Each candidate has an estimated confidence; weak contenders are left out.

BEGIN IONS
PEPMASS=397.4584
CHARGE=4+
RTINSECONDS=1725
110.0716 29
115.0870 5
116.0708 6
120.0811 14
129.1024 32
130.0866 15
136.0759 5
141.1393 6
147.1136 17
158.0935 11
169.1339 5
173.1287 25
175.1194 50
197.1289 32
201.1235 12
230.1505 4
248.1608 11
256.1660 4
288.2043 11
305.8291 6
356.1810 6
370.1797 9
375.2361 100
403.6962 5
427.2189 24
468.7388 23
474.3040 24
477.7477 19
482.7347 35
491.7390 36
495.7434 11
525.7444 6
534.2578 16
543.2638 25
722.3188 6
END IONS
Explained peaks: 175.1194 [y1 +R], 288.2043 [y2 +L], 375.2361 [y3 +S], 474.3040 [y4 +V], 491.7390 [b8^2+], 158.0935 [y1-NH3], 370.1797 [b6-H2O^2+], 482.7347 [b8-H2O^2+], 173.1287 [internal SL-CO], 201.1235 [internal SL], 543.2638 [internal PQMVS]
Best hit: EEGRREPQMVSLR, probable, 90%
Mods: none
Molecular formula: C64H111N23O22S
Matched intensity: 52%
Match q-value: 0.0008
Precursor neutral mass: 1585.804 Da
Order taken from the database: E1-Q8

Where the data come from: The sample material stems from Toxoplasma gondii RH. Sample conditions: strain: RH; material: tachyzoites (purified from human foreskin fibroblasts); treatment: biotin 160 µM; time: 18 h; medium: D10 medium on human foreskin fibroblasts; extract: streptavidin pull-down of biotinylated proteins, on-bead trypsin digest. Digest: trypsin. Instrument = Q Exactive.